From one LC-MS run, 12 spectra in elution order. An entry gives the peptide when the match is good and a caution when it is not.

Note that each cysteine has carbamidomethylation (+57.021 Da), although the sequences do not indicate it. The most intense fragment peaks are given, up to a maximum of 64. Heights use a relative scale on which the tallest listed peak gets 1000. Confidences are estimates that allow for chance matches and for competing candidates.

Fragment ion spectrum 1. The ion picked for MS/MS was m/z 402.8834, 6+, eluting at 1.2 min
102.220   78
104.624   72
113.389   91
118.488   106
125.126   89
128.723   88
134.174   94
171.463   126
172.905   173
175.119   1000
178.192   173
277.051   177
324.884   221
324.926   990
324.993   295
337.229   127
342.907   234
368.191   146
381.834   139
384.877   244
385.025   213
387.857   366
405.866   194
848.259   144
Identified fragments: none made
Candidates, best first: no confident match
Precursor neutral mass: 2411.257 Da

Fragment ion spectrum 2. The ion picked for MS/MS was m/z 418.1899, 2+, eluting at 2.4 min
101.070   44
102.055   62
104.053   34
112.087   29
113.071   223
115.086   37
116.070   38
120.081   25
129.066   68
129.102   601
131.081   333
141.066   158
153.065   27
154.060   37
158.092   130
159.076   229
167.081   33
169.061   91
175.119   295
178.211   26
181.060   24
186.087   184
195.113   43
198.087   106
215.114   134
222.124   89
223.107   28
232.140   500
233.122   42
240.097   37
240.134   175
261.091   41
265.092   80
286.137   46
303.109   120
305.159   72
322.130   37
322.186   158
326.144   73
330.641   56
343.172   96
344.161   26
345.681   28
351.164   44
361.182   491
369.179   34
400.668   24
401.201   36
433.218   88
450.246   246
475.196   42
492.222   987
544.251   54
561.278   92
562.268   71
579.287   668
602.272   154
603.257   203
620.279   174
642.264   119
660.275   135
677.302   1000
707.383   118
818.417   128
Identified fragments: 101.070 [immonium Q], 102.055 [immonium E], 104.053 [immonium M], 112.087 [immonium R-NH3], 131.081 [a2], 141.066 [b2-H2O], 158.092 [y1-NH3], 159.076 [b2], 175.119 [y1], 186.087 [int GQ], 198.087 [b3-H2O], 215.114 [y2-NH3], 232.140 [y2], 261.091 [int ME], 326.144 [b4-H2O], 330.641 [y6-NH3++], 343.172 [y3-H2O], 361.182 [y3], 475.196 [b5], 492.222 [y4], 602.272 [y5-H2O], 603.257 [y5-NH3], 620.279 [y5], 660.275 [y6-NH3], 677.302 [y6]
Candidates, best first:
1. GTGQMEGR, probability 0.99
Precursor neutral mass: 834.365 Da | Order not shown by the fragments: G1-T2

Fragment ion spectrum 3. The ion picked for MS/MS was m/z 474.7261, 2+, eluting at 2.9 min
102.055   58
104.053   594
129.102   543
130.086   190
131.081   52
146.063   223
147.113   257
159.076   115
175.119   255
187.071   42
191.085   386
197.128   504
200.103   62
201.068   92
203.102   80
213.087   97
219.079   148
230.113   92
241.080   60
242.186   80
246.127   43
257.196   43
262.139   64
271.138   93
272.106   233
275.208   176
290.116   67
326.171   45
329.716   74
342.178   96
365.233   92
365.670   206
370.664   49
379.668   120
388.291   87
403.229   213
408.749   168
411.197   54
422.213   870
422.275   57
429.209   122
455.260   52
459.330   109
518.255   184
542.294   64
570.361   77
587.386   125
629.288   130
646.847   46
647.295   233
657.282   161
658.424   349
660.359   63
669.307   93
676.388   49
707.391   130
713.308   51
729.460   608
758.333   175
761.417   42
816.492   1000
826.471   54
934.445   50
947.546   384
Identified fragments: none made
Candidates, best first: unknown
Precursor neutral mass: 947.438 Da
Seems to contain ions of: MSAAQALKK (2+), giving 147.113 [y1], 219.079 [b2], 275.208 [y2], 290.116 [b3], 388.291 [y3], 459.330 [y4], 587.386 [y5], 658.424 [y6], 729.460 [y7], 816.492 [y8]

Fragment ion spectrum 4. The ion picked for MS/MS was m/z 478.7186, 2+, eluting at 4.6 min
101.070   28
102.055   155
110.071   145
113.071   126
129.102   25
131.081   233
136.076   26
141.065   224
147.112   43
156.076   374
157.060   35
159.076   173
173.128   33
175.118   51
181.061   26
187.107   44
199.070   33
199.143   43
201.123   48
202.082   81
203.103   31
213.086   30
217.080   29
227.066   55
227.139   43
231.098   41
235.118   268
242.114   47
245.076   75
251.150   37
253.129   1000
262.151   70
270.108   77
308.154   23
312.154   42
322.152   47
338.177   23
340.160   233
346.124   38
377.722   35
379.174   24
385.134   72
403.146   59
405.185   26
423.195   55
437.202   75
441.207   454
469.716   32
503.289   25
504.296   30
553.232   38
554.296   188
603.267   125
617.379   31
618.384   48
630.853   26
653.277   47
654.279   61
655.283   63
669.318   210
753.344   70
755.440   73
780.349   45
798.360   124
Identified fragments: none made
Candidates, best first: no peptide assigned
Precursor neutral mass: 955.423 Da

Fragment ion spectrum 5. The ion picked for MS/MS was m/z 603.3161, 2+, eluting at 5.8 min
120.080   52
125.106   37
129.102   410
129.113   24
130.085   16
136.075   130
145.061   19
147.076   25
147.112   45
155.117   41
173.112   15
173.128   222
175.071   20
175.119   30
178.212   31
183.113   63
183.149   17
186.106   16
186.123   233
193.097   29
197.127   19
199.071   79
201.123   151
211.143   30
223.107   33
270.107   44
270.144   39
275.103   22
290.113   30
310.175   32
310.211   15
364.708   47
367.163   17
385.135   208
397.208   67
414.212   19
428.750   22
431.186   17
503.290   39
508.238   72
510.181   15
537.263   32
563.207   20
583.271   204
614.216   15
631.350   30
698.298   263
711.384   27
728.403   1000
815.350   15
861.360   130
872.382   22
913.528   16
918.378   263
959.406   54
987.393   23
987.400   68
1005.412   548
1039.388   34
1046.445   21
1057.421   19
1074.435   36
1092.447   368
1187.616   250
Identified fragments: none made
Candidates, best first: unknown
Precursor neutral mass: 1204.618 Da

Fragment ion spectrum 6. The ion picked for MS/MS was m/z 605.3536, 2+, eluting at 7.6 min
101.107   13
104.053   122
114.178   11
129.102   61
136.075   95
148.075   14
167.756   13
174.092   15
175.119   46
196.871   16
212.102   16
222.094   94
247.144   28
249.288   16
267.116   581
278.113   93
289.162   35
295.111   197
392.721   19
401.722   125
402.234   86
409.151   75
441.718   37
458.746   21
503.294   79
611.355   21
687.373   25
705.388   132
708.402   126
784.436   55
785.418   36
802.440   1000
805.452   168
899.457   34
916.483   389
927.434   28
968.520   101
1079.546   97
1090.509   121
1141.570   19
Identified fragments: 101.107 [a1], 136.075 [immonium Y], 175.119 [y1], 611.355 [y5], 708.402 [y6], 805.452 [y7], 968.520 [y8]
Candidates, best first:
1. KIYPPPELPR, probability 0.85
Precursor neutral mass: 1208.693 Da | Order not shown by the fragments: K1-I2, P6-P9
Likely interfering peptide: MYNPTTTLNR (2+), giving 289.162 [y2], 295.111 [b2], 409.151 [b3], 503.294 [y4], 705.388 [y6], 802.440 [y7], 916.483 [y8], 1079.546 [y9]

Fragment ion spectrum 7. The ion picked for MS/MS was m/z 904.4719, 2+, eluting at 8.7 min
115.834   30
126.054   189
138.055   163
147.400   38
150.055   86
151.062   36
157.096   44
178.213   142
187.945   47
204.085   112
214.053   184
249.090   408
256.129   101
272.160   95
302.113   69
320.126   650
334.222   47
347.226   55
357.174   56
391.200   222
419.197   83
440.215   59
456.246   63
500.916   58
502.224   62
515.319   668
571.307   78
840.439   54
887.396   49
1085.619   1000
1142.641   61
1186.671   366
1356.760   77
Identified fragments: none made
Candidates, best first: no reliable match
Precursor neutral mass: 1806.929 Da

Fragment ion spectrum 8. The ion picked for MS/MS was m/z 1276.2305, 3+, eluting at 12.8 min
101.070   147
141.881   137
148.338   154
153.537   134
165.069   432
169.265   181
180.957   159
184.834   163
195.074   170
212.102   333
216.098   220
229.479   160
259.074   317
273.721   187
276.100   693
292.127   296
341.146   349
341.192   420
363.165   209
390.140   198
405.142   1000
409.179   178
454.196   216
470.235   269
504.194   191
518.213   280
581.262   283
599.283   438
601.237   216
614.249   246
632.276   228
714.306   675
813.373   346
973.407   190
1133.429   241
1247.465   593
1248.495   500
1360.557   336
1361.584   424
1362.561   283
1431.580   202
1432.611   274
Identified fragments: 101.070 [immonium Q], 212.102 [b2-CH4SO], 216.098 [int SQ], 259.074 [b2-NH3], 276.100 [b2], 292.127 [int YQ], 341.146 [b3-CH4SO], 341.192 [y3], 363.165 [int YQA], 390.140 [int NM[+15.9949]Q], 405.142 [b3], 470.235 [y4], 581.262 [y5-H2O], 599.283 [y5], 614.249 [b5-H2O], 632.276 [b5], 714.306 [y6], 813.373 [y7], 973.407 [y8], 1133.429 [y9], 1247.465 [y10], 1360.557 [y11], 1431.580 [y12]
Candidates, best first:
1. M[+15.9949]QELNNEINM[+15.9949]QQTVIYQASQALNCCVDEEHGK, probability 0.90
Precursor neutral mass: 3825.670 Da | Order not shown by the fragments: M1-Q2, L4-N5, N6-Q20, H30-K32

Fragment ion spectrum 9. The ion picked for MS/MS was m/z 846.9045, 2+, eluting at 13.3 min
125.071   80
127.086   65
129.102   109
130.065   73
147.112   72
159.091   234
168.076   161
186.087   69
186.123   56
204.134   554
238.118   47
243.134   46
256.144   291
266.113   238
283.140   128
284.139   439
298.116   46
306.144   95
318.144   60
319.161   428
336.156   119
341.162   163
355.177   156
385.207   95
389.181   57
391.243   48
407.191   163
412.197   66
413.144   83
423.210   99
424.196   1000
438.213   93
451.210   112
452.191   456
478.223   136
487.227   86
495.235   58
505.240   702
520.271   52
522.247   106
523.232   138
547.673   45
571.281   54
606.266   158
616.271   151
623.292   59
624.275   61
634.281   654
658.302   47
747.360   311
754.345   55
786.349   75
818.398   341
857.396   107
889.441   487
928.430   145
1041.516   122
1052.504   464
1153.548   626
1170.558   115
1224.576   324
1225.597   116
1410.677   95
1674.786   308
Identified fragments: 129.102 [y1-H2O], 147.112 [y1], 159.091 [immonium W], 168.076 [b2-H2O], 186.087 [b2], 186.123 [y2-H2O], 204.134 [y2], 243.134 [int IE], 256.144 [int PW-CO], 266.113 [b3-NH3], 283.140 [b3], 284.139 [int PW], 306.144 [int YAA], 318.144 [int ATY-H2O], 319.161 [y3], 336.156 [int ATY], 341.162 [int GPW], 355.177 [int PWA], 385.207 [int AAIE], 407.191 [int ATYA], 412.197 [int GPWA], 451.210 [b4-H2O], 452.191 [b4-NH3], 487.227 [y4-H2O], 505.240 [y4], 522.247 [b5-H2O], 523.232 [b5-NH3], 616.271 [y5-H2O], 623.292 [b6-H2O], 624.275 [b6-NH3], 634.281 [y5], 747.360 [y6], 786.349 [b7-H2O], 818.398 [y7], 857.396 [b8-H2O], 889.441 [y8], 928.430 [b9-H2O], 1041.516 [b10-H2O], 1052.504 [y9], 1153.548 [y10], 1170.558 [b11-H2O], 1224.576 [y11], 1410.677 [y12]
Candidates, best first:
1. QGPWATYAAIEWDGK, probability 0.99
Precursor neutral mass: 1691.794 Da | Order not shown by the fragments: Q1-G2

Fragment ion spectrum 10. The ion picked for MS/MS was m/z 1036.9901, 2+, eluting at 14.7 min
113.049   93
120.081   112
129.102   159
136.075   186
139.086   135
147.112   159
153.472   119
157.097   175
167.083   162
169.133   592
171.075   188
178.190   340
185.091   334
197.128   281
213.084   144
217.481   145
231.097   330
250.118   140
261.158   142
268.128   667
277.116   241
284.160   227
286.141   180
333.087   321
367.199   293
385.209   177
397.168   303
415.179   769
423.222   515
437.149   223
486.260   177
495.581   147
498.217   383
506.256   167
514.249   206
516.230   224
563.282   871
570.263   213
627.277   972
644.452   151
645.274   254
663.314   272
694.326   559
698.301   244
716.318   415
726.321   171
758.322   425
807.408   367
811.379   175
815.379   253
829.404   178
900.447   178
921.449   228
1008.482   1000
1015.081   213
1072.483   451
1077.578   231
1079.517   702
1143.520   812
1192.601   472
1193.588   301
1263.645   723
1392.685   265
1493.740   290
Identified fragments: none made
Candidates, best first: unassigned
Precursor neutral mass: 2071.966 Da

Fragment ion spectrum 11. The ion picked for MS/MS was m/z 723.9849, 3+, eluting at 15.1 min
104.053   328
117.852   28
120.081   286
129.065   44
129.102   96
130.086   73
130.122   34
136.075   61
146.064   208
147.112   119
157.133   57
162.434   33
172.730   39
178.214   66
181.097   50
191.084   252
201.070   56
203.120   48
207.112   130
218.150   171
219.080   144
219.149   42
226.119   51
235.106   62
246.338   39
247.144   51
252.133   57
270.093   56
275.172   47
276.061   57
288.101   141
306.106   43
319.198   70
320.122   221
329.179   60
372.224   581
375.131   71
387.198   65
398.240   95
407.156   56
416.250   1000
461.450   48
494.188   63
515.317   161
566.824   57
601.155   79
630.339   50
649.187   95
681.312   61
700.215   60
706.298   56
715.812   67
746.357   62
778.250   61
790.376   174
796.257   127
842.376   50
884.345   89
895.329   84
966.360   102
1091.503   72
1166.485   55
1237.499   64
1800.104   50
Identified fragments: none made
Candidates, best first: no reliable match
Precursor neutral mass: 2168.933 Da

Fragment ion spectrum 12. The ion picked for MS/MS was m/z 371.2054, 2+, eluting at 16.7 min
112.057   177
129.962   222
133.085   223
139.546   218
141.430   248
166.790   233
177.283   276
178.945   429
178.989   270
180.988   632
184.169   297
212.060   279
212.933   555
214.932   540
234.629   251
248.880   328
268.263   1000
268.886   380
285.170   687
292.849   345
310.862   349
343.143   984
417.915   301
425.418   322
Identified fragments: none made
Candidates, best first: unassigned
Precursor neutral mass: 740.396 Da

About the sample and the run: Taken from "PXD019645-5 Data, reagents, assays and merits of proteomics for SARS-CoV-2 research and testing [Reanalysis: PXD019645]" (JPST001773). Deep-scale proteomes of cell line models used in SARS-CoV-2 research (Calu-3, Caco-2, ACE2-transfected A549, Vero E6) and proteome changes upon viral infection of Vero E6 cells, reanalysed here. The proteins were cleaved with trypsin. Instrument for these spectra: Orbitrap Fusion Lumos.